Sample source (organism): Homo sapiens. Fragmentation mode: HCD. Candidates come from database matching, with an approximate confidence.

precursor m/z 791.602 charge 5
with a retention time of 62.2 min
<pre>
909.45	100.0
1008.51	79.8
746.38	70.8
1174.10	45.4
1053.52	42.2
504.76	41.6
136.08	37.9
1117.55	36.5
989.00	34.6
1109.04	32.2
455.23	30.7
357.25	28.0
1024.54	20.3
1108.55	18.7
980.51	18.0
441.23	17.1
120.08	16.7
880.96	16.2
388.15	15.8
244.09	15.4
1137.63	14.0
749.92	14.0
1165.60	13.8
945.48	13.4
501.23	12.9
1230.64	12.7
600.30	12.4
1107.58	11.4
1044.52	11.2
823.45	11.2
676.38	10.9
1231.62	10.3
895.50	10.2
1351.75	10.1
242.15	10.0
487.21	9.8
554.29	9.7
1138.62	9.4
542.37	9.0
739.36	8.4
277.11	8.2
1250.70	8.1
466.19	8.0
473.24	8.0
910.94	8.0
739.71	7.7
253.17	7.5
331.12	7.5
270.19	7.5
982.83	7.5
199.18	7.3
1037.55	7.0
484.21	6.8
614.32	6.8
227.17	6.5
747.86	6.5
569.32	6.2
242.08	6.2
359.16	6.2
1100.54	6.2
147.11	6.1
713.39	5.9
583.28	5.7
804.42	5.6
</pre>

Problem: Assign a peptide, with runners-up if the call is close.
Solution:
- LRPYTDYVVGSDQILQESEDFFTLIESHEGKPLK [near certain]

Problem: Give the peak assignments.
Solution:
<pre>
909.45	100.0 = b7
1008.51	79.8 = b8
746.38	70.8 = b6
1174.10	45.4 = y20++
1053.52	42.2 = y18++
504.76	41.6 = b8++
136.08	37.9 = Y immonium
1117.55	36.5 = y19++
989.00	34.6 = y17++
1109.04	32.2 = y19-NH3++
455.23	30.7 = b7++
357.25	28.0 = y3
1024.54	20.3 = y9
1108.55	18.7 = y29+++
980.51	18.0 = a8
441.23	17.1 = unknown
120.08	16.7 = F immonium
880.96	16.2 = y15++
388.15	15.8 = int(GSDQ)
244.09	15.4 = int(DQ)
1137.63	14.0 = y10
749.92	14.0 = y13++
1165.60	13.8 = unknown
945.48	13.4 = y16++
501.23	12.9 = unknown
1230.64	12.7 = y21++
600.30	12.4 = unknown
1107.58	11.4 = b9
1044.52	11.2 = y18-H2O++
823.45	11.2 = y14++
676.38	10.9 = y12++
1231.62	10.3 = unknown
895.50	10.2 = y8
1351.75	10.1 = y12
242.15	10.0 = int(QI)
487.21	9.8 = unknown
554.29	9.7 = b9++
1138.62	9.4 = unknown
542.37	9.0 = y5
739.36	8.4 = b13-NH3++
277.11	8.2 = unknown
1250.70	8.1 = y11
466.19	8.0 = unknown
473.24	8.0 = unknown
910.94	8.0 = unknown
739.71	7.7 = unknown
253.17	7.5 = b2-NH3
331.12	7.5 = int(SDQ)
270.19	7.5 = b2
982.83	7.5 = y26+++
199.18	7.3 = int(IL-CO)
1037.55	7.0 = unknown
484.21	6.8 = unknown
614.32	6.8 = unknown
227.17	6.5 = int(IL)
747.86	6.5 = b13++
569.32	6.2 = y10++
242.08	6.2 = unknown
359.16	6.2 = int(VGSD)
1100.54	6.2 = unknown
147.11	6.1 = y1
713.39	5.9 = unknown
583.28	5.7 = unknown
804.42	5.6 = unknown
</pre>

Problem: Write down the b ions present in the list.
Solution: b2, b6, b7, b8, b9 and b13.

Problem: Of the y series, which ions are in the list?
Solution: y1, y3, y5, y8, y9, y10, y11, y12, y13, y14, y15, y16, y17, y18, y19, y20, y21, y26 and y29.

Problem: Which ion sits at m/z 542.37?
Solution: The peak at m/z 542.37 belongs to y5, i.e. the last 5 residues (GKPLK), charge 1+.

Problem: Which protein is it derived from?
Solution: Golgi reassembly-stacking protein 1 (GORASP1, Q9BQQ3), residues 129 to 162.